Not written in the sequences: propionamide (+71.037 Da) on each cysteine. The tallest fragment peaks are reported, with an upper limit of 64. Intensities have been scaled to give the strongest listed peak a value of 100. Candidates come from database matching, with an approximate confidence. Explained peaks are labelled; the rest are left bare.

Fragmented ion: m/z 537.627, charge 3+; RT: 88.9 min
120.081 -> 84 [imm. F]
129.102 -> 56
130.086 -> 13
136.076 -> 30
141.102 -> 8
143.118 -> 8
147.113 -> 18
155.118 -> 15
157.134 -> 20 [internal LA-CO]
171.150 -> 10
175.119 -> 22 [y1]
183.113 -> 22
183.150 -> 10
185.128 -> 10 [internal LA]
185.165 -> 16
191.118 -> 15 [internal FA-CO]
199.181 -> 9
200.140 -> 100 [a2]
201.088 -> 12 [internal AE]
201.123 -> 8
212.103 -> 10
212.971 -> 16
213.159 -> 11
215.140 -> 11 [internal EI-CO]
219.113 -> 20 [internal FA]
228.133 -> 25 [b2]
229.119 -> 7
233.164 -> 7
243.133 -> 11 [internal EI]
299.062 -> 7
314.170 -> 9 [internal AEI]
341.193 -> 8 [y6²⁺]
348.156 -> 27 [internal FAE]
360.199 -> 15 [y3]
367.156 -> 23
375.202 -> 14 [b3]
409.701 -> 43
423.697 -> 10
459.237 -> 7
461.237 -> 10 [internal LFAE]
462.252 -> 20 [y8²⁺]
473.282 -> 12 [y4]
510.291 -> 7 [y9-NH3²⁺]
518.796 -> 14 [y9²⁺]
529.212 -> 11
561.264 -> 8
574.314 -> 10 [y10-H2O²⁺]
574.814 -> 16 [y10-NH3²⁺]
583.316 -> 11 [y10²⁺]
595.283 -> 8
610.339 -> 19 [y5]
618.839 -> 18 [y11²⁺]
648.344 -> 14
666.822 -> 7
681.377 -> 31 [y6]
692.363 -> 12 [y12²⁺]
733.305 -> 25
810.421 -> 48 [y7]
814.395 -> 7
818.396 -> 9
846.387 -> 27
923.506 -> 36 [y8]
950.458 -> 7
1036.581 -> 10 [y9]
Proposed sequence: NLFAEIIEAHLANR
Confidence: high, 99%
Modified residues: none
Molecular formula: C72H115N21O21
Theoretical neutral mass: 1609.8576 Da
Backbone bonds with an ion: 11 of 13
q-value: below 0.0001
Protein: Histone PARylation factor 1 (HPF1, A2VDY4)
Residues whose order the peaks leave open: N1-L2, A12-N13

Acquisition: The sample was obtained from Bos taurus. Sample conditions: strain: German Holstein; material: kidney cortex and medulla; medium: total mixed ration, 15% crude protein. Cleaved with trypsin. Mass spectrometer: Q Exactive HF.